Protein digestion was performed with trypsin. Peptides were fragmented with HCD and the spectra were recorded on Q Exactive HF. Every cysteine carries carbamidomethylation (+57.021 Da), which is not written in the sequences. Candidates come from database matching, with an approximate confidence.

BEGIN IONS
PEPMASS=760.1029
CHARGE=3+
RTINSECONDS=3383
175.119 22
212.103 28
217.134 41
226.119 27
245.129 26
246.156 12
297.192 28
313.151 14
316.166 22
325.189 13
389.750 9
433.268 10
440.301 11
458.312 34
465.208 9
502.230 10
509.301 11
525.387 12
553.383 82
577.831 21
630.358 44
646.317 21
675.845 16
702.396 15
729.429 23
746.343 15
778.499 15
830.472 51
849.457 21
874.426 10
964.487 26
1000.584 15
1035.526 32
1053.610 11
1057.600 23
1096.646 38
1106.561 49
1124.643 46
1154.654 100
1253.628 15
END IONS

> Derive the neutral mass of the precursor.
2277.287 Da = 3 × (m/z − 1.00728).

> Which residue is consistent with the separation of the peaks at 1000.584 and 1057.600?
The interval measures 57.016 and matches glycine (G), residue mass 57.021.

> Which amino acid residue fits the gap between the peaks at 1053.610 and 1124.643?
Between the peaks lies a gap of 71.033, matching alanine (A), for which the residue mass is 71.037.

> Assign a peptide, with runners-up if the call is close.
* RLGLLPQSSTAPGGITVGDLVAR - high

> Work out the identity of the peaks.
y1 = 175.119 | PGG internal = 212.103 | PQ internal = 226.119 | y2 = 246.156 | PQS internal = 313.151 | PGGI internal = 325.189 | b7++ = 389.750 | b8++ = 433.268 | b4 = 440.301 | y4 = 458.312 | a5 = 525.387 | b5 = 553.383 | y12++ = 577.831 | y6 = 630.358 | y7 = 729.429 | b7 = 778.499 | y8 = 830.472 | y10 = 1000.584 | b10 = 1053.610 | y11 = 1057.600 | a11 = 1096.646 | b11 = 1124.643 | y12 = 1154.654
Probably co-isolated: GIPFAADFSQQIAR, charge 2, m/z 760.90; its peaks: y7 = 849.457 | y8 = 964.487 | y9 = 1035.526 | y10 = 1106.561 | y11 = 1253.628